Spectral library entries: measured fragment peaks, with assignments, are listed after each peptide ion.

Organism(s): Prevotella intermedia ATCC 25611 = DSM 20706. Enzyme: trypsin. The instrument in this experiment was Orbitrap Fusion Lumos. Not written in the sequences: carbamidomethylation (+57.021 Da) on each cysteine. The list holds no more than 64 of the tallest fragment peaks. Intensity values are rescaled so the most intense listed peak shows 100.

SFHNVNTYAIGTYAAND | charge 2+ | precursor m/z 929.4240
(109.127, 6)
(109.784, 5)
(110.071, 14) H immonium
(129.102, 15)
(136.075, 80) Y immonium
(140.765, 7)
(142.756, 7)
(147.112, 11)
(175.118, 11)
(183.969, 8)
(186.087, 9) AN internal
(190.924, 9)
(199.142, 8)
(204.134, 10)
(207.113, 13) a2
(211.222, 8)
(231.061, 19) y2-NH3
(235.108, 18) b2
(237.123, 12) TY-CO internal
(244.166, 9)
(248.088, 39) y2
(252.109, 15) HN internal
(257.125, 10) AAN internal
(264.769, 9)
(265.118, 16) TY internal
(276.135, 12)
(283.139, 9)
(288.617, 8)
(302.099, 19) y3-NH3
(304.130, 14)
(306.144, 12) YAA internal
(319.124, 11) y3
(345.223, 13)
(354.156, 10) b3-H2O
(372.167, 26) b3
(373.135, 19) y4-NH3
(375.167, 9)
(393.179, 15) GTYA internal
(446.204, 16)
(464.216, 16)
(467.297, 9)
(486.210, 43) b4
(495.078, 10)
(517.737, 19) b9 2+
(523.292, 10)
(585.279, 42) b5
(656.318, 10)
(699.320, 19) b6
(782.356, 19) b7-H2O
(800.366, 18) b7
(945.421, 27) b8-H2O
(946.412, 13) b8-NH3
(963.431, 23) b8
(1017.447, 21) b9-NH3
(1034.471, 100) b9
(1048.478, 12)
(1141.859, 9)
(1147.553, 26) b10
(1250.639, 15)
(1287.610, 22) b12-H2O
(1726.689, 10)
P(correct): 99%